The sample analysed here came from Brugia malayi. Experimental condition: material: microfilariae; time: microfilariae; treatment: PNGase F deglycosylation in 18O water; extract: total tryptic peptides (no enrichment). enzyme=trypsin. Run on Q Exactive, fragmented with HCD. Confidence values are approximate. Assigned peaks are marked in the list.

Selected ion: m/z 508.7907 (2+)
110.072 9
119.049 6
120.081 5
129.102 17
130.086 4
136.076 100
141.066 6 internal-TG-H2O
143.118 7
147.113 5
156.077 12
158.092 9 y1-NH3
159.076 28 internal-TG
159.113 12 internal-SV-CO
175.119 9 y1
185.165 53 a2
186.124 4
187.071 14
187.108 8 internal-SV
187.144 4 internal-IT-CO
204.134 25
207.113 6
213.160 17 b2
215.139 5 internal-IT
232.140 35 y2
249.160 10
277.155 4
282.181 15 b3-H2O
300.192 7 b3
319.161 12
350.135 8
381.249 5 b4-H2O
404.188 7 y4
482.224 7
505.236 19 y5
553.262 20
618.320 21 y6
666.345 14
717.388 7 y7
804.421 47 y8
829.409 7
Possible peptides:
1. VISVITGDGR	very high
Modified residues: none
Monoisotopic mass: 1015.5662 Da
Precursor mass error: +0.6 ppm
Matched intensity: 52%
Backbone bonds with an ion: 7 of 9
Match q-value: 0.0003
Observed mass: 1015.567 Da
Residues the ladder does not order: V1-I2, G7-D8